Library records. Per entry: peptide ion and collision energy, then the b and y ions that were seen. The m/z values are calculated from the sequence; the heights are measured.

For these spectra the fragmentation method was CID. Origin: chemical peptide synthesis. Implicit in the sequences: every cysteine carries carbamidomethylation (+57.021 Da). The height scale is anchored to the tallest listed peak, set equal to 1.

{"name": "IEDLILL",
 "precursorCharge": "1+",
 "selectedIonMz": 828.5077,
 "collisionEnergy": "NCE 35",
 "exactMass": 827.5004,
 "mz_values": [358.2700,471.3541,584.3290,586.3810,697.4131,715.4236],
 "intensity_values": [0.13,0.35,1.00,0.02,0.99,0.02],
 "ann": ["y3","y4","b5","y5","b6","y6"]}

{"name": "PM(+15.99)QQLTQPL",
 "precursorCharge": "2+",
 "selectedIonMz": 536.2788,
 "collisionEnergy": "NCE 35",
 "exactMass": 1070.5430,
 "mz_values": [229.1547,357.2133,373.1540,458.2609,501.2126,571.3450,614.2966,699.4036,715.3444,827.4622,843.4029,940.4557],
 "intensity_values": [0.61,0.28,0.02,0.16,0.04,0.03,0.21,0.02,0.45,0.02,1.00,0.02],
 "ann": ["y2","y3","b3","y4","b4","y5","b5","y6","b6","y7","b7","b8"]}

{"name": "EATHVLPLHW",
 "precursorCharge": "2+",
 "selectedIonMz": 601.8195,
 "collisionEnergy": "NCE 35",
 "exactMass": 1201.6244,
 "mz_values": [201.0870,205.0972,269.6346,333.1921,342.1561,374.7030,431.2451,439.1936,451.2558,455.2401,499.7745,501.7796,537.2982,538.2620,552.2929,651.3461,665.3770,748.3988,764.4454,861.4828,901.5043,998.5418,1002.5519],
 "intensity_values": [0.02,0.10,0.01,0.03,0.24,0.03,0.01,0.11,0.26,0.03,1.00,0.21,0.06,0.39,0.66,0.42,0.43,0.03,0.18,0.35,0.06,0.14,0.03],
 "ann": ["b2","y1","b5^2+","y5^2+","y2","b7^2+","b8^2+","b4","y7^2+","y3","b9^2+","y8^2+","y9^2+","b5","y4","b6","y5","b7","y6","b8","y7","b9","y8"]}